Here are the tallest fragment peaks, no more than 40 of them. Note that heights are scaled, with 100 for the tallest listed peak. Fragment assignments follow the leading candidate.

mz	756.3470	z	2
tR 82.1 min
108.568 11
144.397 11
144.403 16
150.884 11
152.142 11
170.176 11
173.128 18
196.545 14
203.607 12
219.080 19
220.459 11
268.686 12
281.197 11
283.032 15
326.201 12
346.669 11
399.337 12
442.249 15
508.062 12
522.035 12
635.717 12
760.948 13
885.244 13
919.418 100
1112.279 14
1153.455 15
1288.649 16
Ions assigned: 919.418 = y9 | 219.080 = b2
Possible sequences:
* SMFAGVPSMGESSPK: 0.60
Precursor neutral mass: 1510.679 Da

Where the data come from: The material is from Sparus aurata. Protease: trypsin. Mass spectrometer used: Q Exactive.